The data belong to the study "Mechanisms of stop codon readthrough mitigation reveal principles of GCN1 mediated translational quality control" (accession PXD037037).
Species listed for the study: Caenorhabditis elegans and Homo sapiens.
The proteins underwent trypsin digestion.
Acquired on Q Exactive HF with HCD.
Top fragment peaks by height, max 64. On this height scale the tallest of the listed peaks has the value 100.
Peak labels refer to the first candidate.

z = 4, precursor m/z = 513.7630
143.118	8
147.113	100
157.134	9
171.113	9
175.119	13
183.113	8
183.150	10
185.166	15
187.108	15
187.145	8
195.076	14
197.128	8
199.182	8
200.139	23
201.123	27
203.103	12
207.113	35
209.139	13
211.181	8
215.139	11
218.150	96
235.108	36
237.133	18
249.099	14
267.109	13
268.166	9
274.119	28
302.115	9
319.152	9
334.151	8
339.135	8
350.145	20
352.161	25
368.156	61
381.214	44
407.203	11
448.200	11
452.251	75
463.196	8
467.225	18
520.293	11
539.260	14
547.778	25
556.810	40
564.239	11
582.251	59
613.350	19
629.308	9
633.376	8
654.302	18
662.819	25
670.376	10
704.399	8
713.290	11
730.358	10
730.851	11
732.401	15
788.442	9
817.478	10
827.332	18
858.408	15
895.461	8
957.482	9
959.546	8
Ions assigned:
147.113: y1+ +K
218.150: y2+ +A
381.214: y3+ +Y
452.251: y4+ +A
556.810: y9++
613.350: y10++ +L
670.376: y11++ +N
368.156: b3+ +TEH
467.225: b4+ +V
582.251: b5+ +D
713.290: b6+ +M
827.332: b7+ +N
662.819: b11++
200.139: y2-H2O+
201.123: y2-NH3+
350.145: b3-H2O+
564.239: b5-H2O+
654.302: b11-NH3++
203.103: a2+
207.113: internal-AY-CO
209.139: internal-HV-CO
235.108: internal-AY
237.133: internal-HV
249.099: internal-EH-H2O
267.109: internal-EH
352.161: internal-HVD
Sequences that fit:
1. TEHVDMNLLRDYIAYAK, high, 99%
Modifications: none
Elemental formula: C91H142N24O28S
Calculated monoisotopic mass: 2051.0146 Da
Mass error: +4.0 ppm
Share of listed intensity explained: 67%
Protein: DNA replication licensing factor mcm-4 (mcm-4, Q95XQ8)
Location: 639-655
Protein's organism: Caenorhabditis elegans
Neutral mass: 2051.023 Da